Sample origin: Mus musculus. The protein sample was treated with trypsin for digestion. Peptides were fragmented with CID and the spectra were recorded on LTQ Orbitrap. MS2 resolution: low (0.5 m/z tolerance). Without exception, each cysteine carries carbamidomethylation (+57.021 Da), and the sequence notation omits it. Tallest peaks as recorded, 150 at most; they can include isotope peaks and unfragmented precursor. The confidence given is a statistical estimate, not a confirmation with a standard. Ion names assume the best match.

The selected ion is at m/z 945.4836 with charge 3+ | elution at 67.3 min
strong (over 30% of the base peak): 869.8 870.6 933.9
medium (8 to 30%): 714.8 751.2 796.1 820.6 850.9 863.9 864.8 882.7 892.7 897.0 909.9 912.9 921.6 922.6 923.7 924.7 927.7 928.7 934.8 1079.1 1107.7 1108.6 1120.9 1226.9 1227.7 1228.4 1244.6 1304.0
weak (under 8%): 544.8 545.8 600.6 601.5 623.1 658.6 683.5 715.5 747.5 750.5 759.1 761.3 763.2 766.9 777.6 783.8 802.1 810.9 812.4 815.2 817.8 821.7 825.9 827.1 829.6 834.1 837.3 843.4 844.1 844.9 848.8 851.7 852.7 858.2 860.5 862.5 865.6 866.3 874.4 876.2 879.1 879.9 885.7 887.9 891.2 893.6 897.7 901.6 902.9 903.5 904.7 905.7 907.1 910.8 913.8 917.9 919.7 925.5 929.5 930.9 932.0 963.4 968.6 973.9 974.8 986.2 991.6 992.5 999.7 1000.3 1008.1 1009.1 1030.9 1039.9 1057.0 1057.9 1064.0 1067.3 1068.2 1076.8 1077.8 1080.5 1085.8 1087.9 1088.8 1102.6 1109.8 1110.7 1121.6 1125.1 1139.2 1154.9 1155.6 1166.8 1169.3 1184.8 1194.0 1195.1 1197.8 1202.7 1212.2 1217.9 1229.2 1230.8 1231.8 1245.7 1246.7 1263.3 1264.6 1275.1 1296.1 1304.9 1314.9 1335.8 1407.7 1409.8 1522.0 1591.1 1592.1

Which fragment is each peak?
683.5 → y6
714.8 → b13(2+)
796.1 → b14(2+)
820.6 → y7
821.7 → y7 iso1
850.9 → y21(3+)
869.8 → y22(3+)
897.0 → b23(3+)
912.9 → y23(3+)
921.6 → y8
922.6 → y8 iso1
923.7 → a9
1107.7 → y9
1120.9 → y18(2+)
1226.9 → y20(2+)
1227.7 → y10-NH3
1228.4 → b21-H2O(2+)
1244.6 → y10
1245.7 → y10 iso1
1304.0 → y22(2+)
1314.9 → b12
1407.7 → y11
1591.1 → b14

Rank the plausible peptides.
VEGPPDKEVHLILYHWTHSFSSQK 0.99

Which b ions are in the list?
b12, b13, b14 and b23.

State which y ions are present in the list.
y6, y7, y8, y9, y10, y11, y18, y20, y21, y22 and y23.